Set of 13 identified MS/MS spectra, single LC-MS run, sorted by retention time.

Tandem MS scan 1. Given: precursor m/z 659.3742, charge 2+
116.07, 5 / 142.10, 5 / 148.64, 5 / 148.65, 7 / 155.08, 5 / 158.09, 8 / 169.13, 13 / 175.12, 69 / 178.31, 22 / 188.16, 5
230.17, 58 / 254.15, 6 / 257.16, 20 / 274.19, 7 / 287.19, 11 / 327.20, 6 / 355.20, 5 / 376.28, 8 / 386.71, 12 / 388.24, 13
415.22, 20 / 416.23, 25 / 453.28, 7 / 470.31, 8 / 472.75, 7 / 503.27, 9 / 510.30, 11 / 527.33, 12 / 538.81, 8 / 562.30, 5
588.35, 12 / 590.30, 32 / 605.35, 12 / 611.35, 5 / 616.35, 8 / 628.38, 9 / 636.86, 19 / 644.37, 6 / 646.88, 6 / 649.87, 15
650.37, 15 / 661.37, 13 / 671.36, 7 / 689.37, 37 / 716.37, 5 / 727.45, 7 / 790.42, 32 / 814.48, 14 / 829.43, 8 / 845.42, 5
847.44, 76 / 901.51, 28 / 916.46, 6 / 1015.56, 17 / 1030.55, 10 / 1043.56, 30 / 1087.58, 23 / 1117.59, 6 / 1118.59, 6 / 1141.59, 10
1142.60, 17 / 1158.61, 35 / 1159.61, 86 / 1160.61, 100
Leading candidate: (tmt)-GESSVTGPVVR via the M+1 peak [almost certain]
Chemical formula: C53[13C]4H98N15[15N]O19 | Share of listed intensity explained: 57%
Ion assignments:
155.08: int(GP)
158.09: y1-17
175.12: y1
230.17: intact tag
254.15: int(GPV)
257.16: y2-17
274.19: y2
287.19: b1
355.20: int(VTGP)
388.24: a2
416.23: b2
453.28: y4-17
470.31: y4
503.27: b3
510.30: y5-17
527.33: y5
562.30: a4
590.30: b4
611.35: y6-17
628.38: y6
649.87: prec-18^2
650.37: prec-18^2 iso1
661.37: a5
671.36: b5-18
689.37: b5
727.45: y7
790.42: b6
814.48: y8
829.43: b7-18
847.44: b7
901.51: y9
1015.56: a9
1030.55: y10
1043.56: b9

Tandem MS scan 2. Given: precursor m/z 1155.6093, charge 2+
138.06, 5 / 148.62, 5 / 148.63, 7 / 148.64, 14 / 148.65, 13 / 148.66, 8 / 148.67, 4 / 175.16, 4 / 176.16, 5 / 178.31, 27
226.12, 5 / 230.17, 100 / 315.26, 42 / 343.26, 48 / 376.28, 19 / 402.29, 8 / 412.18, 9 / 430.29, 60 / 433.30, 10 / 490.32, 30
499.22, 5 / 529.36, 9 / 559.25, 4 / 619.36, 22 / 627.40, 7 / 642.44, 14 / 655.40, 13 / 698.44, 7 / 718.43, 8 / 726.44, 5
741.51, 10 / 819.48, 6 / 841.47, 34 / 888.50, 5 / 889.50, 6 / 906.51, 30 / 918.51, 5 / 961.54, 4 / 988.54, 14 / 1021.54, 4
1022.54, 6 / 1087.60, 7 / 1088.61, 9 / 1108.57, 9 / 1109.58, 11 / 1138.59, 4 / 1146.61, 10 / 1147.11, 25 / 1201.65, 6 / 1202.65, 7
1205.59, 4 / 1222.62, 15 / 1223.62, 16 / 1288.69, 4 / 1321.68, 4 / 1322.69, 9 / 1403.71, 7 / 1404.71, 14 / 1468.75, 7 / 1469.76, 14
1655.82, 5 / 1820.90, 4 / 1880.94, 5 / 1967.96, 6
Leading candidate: (tmt)-ISPQADFVNSDSTVENK(tmt) via the M+1 peak [almost certain]
Chemical formula: C94[13C]8H163N23[15N]2O35 | Share of listed intensity explained: 80%
Ion assignments:
226.12: int(PQ)
230.17: intact tag
315.26: a1
343.26: b1
376.28: y1
402.29: a2
412.18: int(PQAD)
430.29: b2
490.32: y2
559.25: int(PQADF)
619.36: y3
627.40: a4
655.40: b4
698.44: a5
718.43: y4
726.44: b5
819.48: y5
841.47: b6
888.50: y6-18
889.50: y6-18 iso1
906.51: y6
988.54: b7
1021.54: y7
1022.54: y7 iso1
1087.60: b8
1088.61: b8 iso1
1108.57: y8
1109.58: y8 iso1
1146.61: prec-17^2
1147.11: prec-17^2 iso1
1201.65: b9
1202.65: b9 iso1
1205.59: y9-17
1222.62: y9
1223.62: y9 iso1
1288.69: b10
1321.68: y10
1322.69: y10 iso1
1403.71: b11
1404.71: b11 iso1
1468.75: y11
1469.76: y11 iso1

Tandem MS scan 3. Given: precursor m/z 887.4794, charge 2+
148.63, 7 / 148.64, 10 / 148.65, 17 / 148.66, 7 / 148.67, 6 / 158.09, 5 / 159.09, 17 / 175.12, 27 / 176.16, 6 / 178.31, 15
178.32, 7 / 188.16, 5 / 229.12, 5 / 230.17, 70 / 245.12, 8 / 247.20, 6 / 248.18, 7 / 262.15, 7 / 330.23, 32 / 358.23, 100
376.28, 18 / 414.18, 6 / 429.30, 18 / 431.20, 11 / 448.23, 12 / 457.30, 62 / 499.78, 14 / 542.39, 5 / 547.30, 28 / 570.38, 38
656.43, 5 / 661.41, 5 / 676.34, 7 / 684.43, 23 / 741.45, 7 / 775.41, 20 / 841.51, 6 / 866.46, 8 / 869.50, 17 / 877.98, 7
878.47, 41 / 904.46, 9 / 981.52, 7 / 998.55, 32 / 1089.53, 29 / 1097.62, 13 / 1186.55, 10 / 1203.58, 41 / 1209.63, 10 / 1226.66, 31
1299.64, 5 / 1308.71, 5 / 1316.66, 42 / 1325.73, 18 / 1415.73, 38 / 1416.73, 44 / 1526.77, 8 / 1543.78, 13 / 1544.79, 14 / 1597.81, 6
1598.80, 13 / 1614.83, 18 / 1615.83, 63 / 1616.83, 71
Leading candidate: (tmt)-QVLNGQEVEVWSR via the M+1 peak [almost certain]
Chemical formula: C75[13C]4H126N21[15N]O24 | Share of listed intensity explained: 72%
Ion assignments:
158.09: y1-17
159.09: imm. W
175.12: y1
229.12: int(EV)
230.17: intact tag
245.12: y2-17
262.15: y2
330.23: a1
358.23: b1
429.30: a2
431.20: y3-17
448.23: y3
457.30: b2
542.39: a3
547.30: y4
570.38: b3
656.43: a4
676.34: y5
684.43: b4
741.45: b5
775.41: y6
841.51: a6
869.50: b6
877.98: prec-18^2
878.47: prec-17^2
904.46: y7
981.52: b7-17
998.55: b7
1089.53: y9
1097.62: b8
1186.55: y10-17
1203.58: y10
1209.63: b9-17
1226.66: b9
1299.64: y11-17
1308.71: b10-17
1316.66: y11
1325.73: b10
1415.73: y12
1416.73: y12 iso1

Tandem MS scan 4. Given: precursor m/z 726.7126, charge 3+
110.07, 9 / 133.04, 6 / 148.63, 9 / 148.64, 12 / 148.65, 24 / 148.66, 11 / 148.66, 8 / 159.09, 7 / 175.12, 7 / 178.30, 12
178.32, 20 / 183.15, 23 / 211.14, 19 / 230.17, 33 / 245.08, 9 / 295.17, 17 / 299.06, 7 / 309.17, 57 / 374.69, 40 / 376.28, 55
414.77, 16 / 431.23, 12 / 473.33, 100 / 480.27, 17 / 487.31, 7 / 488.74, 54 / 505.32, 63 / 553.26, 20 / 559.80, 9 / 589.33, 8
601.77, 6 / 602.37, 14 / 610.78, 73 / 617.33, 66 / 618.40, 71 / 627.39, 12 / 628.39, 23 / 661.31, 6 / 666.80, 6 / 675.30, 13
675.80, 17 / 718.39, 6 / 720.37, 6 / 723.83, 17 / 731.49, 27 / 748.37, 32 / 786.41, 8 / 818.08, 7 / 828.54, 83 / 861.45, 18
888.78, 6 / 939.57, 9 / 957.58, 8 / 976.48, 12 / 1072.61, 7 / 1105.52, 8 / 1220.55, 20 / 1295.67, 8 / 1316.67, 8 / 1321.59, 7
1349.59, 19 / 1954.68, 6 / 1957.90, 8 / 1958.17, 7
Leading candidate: (tmt)-SYHMIDEDEPLLEK(tmt) via the M+1 peak [almost certain]
Chemical formula: C91[13C]8H155N19[15N]2O31S | Share of listed intensity explained: 73%
Ion assignments:
110.07: imm. H
183.15: int(PL-28)
211.14: int(PL)
230.17: intact tag
245.08: int(DE)
309.17: b3^2
374.69: b4^2
376.28: y1
414.77: y5^2
431.23: b5^2
480.27: b2
487.31: y2-18
488.74: b6^2
505.32: y2
553.26: b7^2
589.33: a3
601.77: b8-18^2
610.78: b8^2
617.33: b3
618.40: y3
675.30: b9^2
675.80: b9^2 iso1
720.37: prec-18^3
723.83: b10^2
731.49: y4
748.37: b4
828.54: y5
861.45: b5
939.57: y6-18
957.58: y6
976.48: b6
1072.61: y7
1105.52: b7
1220.55: b8
1316.67: y9
1321.59: a9
1349.59: b9

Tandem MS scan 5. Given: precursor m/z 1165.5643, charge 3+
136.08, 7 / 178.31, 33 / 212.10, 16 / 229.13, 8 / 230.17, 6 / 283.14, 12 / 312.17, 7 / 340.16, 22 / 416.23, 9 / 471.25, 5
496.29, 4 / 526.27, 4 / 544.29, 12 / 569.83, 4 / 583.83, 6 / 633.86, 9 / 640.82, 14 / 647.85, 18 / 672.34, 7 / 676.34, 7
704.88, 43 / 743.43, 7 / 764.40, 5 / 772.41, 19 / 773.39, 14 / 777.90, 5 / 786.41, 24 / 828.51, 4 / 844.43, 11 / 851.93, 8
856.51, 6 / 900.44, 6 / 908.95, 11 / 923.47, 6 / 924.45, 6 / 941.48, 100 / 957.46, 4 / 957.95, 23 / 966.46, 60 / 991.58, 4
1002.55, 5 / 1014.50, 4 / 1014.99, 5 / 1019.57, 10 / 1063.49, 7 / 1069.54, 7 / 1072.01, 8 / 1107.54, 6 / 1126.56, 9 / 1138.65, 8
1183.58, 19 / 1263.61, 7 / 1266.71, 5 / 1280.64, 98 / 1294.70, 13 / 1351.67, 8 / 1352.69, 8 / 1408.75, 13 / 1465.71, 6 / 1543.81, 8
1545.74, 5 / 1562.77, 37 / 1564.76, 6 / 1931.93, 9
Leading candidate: (tmt)-VREELYFQNYMNDPNAPGGQPATQQSGPR via the M+1 peak [almost certain]
Chemical formula: C148[13C]4H230N43[15N]O49S | Share of listed intensity explained: 87%
Ion assignments:
136.08: imm. Y
212.10: int(PN)
230.17: intact tag
283.14: int(PNA)
312.17: y3-17
340.16: int(NAPG)
416.23: y4
471.25: y9^2
544.29: y5
583.83: b7^2
640.82: y13^2
647.85: b8^2
672.34: y6
676.34: y14^2
704.88: b9^2
743.43: b4
773.39: y7
777.90: b10-17^2
786.41: b10^2
828.51: a5
844.43: y8
851.93: b11^2
856.51: b5
900.44: b12-17^2
908.95: b12^2
923.47: y9-18
924.45: y9-17
941.48: y9
957.46: b13-18^2
957.95: b13-17^2
966.46: b13^2
991.58: a6
1002.55: b6-17
1014.99: b14^2
1019.57: b6
1063.49: b15-17^2
1069.54: y10
1072.01: b15^2
1107.54: b16^2
1126.56: y11
1183.58: y12
1263.61: y13-17
1266.71: a8
1280.64: y13
1294.70: b8
1351.67: y14
1352.69: y14 iso1
1408.75: b9
1465.71: y15
1545.74: y16-17
1562.77: y16
1931.93: b13

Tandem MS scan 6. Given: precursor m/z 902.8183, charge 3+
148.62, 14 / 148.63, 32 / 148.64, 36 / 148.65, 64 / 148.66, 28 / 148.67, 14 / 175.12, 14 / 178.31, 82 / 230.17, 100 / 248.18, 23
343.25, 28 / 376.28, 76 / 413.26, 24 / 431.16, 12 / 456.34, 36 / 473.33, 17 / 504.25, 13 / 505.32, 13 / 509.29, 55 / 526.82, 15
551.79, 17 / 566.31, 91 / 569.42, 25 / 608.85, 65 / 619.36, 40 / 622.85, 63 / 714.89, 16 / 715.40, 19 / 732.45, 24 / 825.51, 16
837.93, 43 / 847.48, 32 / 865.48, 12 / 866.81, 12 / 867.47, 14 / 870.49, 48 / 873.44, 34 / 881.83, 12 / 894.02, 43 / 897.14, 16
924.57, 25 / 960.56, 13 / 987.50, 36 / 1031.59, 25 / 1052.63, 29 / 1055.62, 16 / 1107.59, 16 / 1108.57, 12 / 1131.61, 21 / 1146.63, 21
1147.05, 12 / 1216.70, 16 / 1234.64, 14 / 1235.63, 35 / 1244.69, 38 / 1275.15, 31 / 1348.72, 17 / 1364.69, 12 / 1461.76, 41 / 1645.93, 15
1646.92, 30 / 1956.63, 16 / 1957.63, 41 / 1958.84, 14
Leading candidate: (tmt)-GK(tmt)EEDNLPSMDALDINEK(tmt) via the M+1 peak [almost certain]
Chemical formula: C107[13C]12H196N25[15N]3O40S | Share of listed intensity explained: 43%
Ion assignments:
230.17: intact tag
376.28: y1
431.16: int(PSMD)
505.32: y2
509.29: b5^2
566.31: b6^2
619.36: y3
622.85: b7^2
714.89: b9^2
715.40: b9^2 iso1
732.45: y4
837.93: b11^2
847.48: y5
873.44: b12^2
960.56: y6
987.50: b14^2
1031.59: y7
1131.61: b6
1146.63: y8
1216.70: a7
1244.69: b7
1364.69: y10

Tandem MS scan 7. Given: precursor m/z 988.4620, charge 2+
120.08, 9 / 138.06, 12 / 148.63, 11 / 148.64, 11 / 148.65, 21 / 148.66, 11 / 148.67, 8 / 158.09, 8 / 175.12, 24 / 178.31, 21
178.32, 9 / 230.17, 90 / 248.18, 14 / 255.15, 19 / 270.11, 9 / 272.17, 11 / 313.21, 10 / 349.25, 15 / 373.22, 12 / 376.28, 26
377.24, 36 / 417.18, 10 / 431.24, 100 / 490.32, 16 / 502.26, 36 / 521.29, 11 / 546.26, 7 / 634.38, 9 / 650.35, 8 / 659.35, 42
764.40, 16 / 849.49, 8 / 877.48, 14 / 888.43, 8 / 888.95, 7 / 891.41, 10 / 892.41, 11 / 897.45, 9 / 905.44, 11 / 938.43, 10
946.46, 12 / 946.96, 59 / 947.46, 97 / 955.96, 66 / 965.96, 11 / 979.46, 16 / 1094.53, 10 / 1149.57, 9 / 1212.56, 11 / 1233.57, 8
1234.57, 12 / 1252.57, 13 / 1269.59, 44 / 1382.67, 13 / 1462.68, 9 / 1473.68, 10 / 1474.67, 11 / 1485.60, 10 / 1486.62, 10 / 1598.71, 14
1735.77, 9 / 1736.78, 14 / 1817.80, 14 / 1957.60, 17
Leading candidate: (tmt)-FIC(cam)NLC(cam)GYTDETPR via the M+1 peak [highly likely]
Chemical formula: C82[13C]4H132N21[15N]O27S2 | Share of listed intensity explained: 34%
Ion assignments:
120.08: imm. F
158.09: y1-17
175.12: y1
230.17: intact tag
255.15: y2-17
272.17: y2
349.25: a1
373.22: y3
377.24: b1
490.32: b2
502.26: y4
650.35: b3
764.40: b4
849.49: a5
877.48: b5
938.43: y8
979.46: prec-17^2
1094.53: b7
1473.68: b10
1474.67: b10 iso1
1485.60: y12
1486.62: y12 iso1
1598.71: y13

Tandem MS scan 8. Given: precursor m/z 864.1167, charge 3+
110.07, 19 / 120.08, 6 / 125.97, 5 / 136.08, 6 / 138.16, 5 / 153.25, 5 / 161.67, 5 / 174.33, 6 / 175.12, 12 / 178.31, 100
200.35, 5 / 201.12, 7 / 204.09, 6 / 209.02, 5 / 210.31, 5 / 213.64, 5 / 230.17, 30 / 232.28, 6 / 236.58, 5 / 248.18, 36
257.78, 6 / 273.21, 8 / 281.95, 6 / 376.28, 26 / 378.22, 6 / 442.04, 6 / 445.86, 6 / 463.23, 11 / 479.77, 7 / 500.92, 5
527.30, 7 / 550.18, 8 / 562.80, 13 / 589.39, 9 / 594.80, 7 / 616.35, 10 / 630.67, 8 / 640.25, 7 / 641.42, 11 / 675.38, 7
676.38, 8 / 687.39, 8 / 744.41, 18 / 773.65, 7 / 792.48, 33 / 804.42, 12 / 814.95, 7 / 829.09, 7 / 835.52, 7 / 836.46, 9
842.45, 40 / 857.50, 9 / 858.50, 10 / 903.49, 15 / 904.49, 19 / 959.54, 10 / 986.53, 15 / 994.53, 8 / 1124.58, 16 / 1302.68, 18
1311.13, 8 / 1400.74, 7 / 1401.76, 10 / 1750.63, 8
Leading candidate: (tmt)-ALSDAGLTVEDVHM(ox)VEVIGSGSR via the M+3 peak [highly likely]; (tmt)-ALSDAGLTVEDVH(ox)MVEVIGSGSR via the M+3 peak [less likely]
Chemical formula: C106[13C]4H184N29[15N]O39S | Share of listed intensity explained: 29%
Ion assignments, taking the likeliest candidate:
110.07: imm. H
175.12: y1
230.17: intact tag
273.21: a1
463.23: y5
616.35: b4
675.38: y7
676.38: y7 iso1
687.39: b5
744.41: b6
804.42: y8
857.50: b7
858.50: b7 iso1
903.49: y9
904.49: y9 iso1
986.53: y10-64
1400.74: b12

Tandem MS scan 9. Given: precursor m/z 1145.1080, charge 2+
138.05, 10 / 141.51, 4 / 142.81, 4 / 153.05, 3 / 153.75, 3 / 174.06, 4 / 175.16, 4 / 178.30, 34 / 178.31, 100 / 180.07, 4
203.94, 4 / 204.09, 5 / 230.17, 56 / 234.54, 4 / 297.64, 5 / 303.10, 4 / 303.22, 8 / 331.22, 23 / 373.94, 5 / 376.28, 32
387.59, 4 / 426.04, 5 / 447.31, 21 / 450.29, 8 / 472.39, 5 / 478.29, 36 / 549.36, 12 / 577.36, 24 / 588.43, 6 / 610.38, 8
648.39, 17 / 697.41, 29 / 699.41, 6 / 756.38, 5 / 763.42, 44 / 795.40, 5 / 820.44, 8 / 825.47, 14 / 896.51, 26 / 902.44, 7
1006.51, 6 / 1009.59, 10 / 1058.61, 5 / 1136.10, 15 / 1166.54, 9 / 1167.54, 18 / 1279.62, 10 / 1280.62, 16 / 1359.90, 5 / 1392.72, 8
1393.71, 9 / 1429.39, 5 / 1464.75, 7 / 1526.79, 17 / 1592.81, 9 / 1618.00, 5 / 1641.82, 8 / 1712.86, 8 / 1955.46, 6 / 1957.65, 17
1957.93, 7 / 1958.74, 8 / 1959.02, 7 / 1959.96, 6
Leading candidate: (tmt)-TFVADGGEC(cam)LIAQSYAK(tmt) via the M+1 peak [almost certain]
Chemical formula: C96[13C]8H164N22[15N]2O31S | Share of listed intensity explained: 55%
Ion assignments:
230.17: intact tag
303.22: a1
331.22: b1
376.28: y1
447.31: y2
450.29: a2
478.29: b2
549.36: a3
577.36: b3
610.38: y3
648.39: b4
697.41: y4
763.42: b5
820.44: b6
825.47: y5
896.51: y6
1006.51: b8
1009.59: y7
1136.10: prec-17^2
1166.54: b9
1167.54: b9 iso1
1279.62: b10
1280.62: b10 iso1
1392.72: b11

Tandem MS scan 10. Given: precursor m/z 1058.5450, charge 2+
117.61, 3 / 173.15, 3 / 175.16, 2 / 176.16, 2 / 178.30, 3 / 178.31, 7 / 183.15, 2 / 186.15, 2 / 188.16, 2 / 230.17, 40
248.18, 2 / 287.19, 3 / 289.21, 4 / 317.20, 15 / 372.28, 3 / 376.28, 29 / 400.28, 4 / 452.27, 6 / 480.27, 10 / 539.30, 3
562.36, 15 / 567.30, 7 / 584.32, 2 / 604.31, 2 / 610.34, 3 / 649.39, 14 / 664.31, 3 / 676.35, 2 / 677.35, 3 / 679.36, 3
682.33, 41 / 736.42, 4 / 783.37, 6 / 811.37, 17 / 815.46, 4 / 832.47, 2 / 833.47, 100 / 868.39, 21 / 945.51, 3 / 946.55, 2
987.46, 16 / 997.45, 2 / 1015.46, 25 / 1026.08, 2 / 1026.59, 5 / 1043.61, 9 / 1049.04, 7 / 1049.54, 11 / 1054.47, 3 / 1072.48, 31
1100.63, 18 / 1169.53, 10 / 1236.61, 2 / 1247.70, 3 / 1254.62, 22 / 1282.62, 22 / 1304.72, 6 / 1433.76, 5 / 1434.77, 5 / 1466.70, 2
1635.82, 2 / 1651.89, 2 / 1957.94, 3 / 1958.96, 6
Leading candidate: (tmt)-SYSDEGFGPIPSSWK(tmt) via the M+1 peak [almost certain]
Chemical formula: C92[13C]8H145N19[15N]2O29 | Share of listed intensity explained: 88%
Ion assignments:
230.17: intact tag
289.21: a1
317.20: b1
376.28: y1
452.27: a2
480.27: b2
539.30: a3
562.36: y2
567.30: b3
649.39: y3
664.31: b4-18
682.33: b4
736.42: y4
783.37: a5
811.37: b5
815.46: y5-18
833.47: y5
868.39: b6
946.55: y6
987.46: a7
997.45: b7-18
1015.46: b7
1026.59: y7-17
1043.61: y7
1049.04: prec-18^2
1049.54: prec-18^2 iso1
1054.47: b8-18
1072.48: b8
1100.63: y8
1169.53: b9
1247.70: y9
1254.62: a10
1282.62: b10
1304.72: y10
1433.76: y11
1434.77: y11 iso1
1466.70: b12
1635.82: y13

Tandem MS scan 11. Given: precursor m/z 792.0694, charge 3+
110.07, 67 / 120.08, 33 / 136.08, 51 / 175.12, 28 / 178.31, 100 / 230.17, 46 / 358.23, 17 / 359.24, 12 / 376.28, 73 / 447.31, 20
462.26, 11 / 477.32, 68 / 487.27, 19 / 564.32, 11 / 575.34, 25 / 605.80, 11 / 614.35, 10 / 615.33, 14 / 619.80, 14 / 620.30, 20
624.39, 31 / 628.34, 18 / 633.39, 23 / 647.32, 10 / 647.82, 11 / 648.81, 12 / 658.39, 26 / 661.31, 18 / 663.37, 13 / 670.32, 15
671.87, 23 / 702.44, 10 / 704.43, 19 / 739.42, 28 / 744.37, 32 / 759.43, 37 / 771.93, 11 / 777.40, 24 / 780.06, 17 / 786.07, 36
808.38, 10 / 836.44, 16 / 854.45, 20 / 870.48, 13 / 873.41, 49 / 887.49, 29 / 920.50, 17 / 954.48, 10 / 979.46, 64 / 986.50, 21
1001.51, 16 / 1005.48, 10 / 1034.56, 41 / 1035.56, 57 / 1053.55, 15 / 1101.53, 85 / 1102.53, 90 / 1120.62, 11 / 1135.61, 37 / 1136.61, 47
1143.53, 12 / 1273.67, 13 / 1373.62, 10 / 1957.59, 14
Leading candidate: (tmt)-QEQEELDHTFQTGLEAIR via the M+1 peak [almost certain]
Chemical formula: C99[13C]4H162N27[15N]O36 | Share of listed intensity explained: 50%
Ion assignments:
110.07: imm. H
120.08: imm. F
175.12: y1
230.17: intact tag
358.23: b1
359.24: y3
487.27: b2
615.33: b3
619.80: b8^2
620.30: b8^2 iso1
658.39: y6
661.31: b9-18^2
670.32: b9^2
744.37: b4
759.43: y7
786.07: prec-17^3
873.41: b5
887.49: y8
986.50: b6
1034.56: y9
1035.56: y9 iso1
1101.53: b7
1102.53: b7 iso1
1135.61: y10
1136.61: y10 iso1

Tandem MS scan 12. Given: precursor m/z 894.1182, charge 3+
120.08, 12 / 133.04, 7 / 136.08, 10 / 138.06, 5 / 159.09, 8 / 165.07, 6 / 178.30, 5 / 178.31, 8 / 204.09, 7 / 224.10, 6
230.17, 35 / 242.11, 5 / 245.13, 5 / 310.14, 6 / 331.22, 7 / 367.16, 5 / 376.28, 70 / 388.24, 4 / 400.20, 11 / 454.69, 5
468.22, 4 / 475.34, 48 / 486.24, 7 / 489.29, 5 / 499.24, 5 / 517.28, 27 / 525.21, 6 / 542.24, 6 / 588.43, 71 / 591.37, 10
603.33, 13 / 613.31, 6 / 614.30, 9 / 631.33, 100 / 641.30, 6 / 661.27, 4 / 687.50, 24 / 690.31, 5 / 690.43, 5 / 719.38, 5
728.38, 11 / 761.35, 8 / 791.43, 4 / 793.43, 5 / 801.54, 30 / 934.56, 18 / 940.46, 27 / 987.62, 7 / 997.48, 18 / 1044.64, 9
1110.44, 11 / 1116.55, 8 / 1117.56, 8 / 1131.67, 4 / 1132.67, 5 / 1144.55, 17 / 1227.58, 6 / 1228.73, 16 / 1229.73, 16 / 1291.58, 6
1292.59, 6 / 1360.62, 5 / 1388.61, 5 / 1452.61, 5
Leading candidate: (tmt)-TGENPPDGFM(ox)C(cam)PSGWNVLVK(tmt) via the M+1 peak [almost certain]
Chemical formula: C113[13C]8H185N27[15N]2O35S2 | Share of listed intensity explained: 81%
Ion assignments:
120.08: imm. F
133.04: imm. C(cam)
159.09: imm. W
224.10: int(PSG-18)
230.17: intact tag
242.11: int(PSG)
310.14: int(PPD)
331.22: b1
367.16: int(PPDG)
376.28: y1
388.24: b2
400.20: int(WNV)
475.34: y2
489.29: a3
517.28: b3
542.24: int(PSGWN)
588.43: y3
603.33: a4
613.31: b4-18
614.30: b4-17
631.33: b4
641.30: int(PSGWNV)
661.27: int(PPDGFM(ox))
687.50: y4
728.38: b5
801.54: y5
940.46: b7
987.62: y6
997.48: b8
1044.64: y7
1116.55: a9
1117.56: a9 iso1
1131.67: y8
1132.67: y8 iso1
1144.55: b9
1227.58: b10-64
1228.73: y9
1229.73: y9 iso1
1291.58: b10
1292.59: b10 iso1

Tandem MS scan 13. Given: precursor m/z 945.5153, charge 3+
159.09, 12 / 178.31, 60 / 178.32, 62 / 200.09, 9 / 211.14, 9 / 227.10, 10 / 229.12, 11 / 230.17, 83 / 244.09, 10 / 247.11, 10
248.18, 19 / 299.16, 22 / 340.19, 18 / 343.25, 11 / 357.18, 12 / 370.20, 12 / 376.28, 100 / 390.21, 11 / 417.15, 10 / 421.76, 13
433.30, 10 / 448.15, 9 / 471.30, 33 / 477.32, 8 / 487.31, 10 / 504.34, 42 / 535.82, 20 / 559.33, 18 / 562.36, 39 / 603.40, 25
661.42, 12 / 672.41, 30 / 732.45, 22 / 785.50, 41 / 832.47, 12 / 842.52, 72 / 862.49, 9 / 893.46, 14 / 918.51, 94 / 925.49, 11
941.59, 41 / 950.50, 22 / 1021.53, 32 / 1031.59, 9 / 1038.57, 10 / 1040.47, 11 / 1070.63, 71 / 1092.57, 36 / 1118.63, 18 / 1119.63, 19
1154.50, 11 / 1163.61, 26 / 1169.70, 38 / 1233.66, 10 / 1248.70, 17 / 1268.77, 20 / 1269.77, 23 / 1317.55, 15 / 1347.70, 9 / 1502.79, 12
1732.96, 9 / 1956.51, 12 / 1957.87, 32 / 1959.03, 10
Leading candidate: (tmt)-LSELLGVEVVM(ox)ANDSIGEEVQK(tmt) via the M+1 peak [almost certain]
Chemical formula: C117[13C]8H211N27[15N]2O42S | Share of listed intensity explained: 55%
Ion assignments:
229.12: int(VE)
230.17: intact tag
247.11: int(VM(ox))
343.25: b1
357.18: int(EVQ)
376.28: y1
448.15: int(M(ox)AND)
487.31: y2-17
504.34: y2
559.33: b3
603.40: y3
672.41: b4
732.45: y4
785.50: b5
842.52: b6
918.51: y6
941.59: b7
1031.59: y7
1070.63: b8
1118.63: y8
1119.63: y8 iso1
1169.70: b9
1233.66: y9
1268.77: b10
1269.77: b10 iso1
1347.70: y10

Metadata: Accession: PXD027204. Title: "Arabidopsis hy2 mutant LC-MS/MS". Material from Arabidopsis thaliana was analysed. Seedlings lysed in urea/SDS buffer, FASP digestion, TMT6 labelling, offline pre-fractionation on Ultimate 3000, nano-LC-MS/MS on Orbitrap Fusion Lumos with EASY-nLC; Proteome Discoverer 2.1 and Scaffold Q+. Sample conditions: strain: Col-4; material: seedlings; genotype: wild type; medium: half-strength Murashige and Skoog, 1% sucrose, agar; fraction: 5. For digestion, trypsin was used. MS instrument: Orbitrap Fusion Lumos | fragmentation: HCD.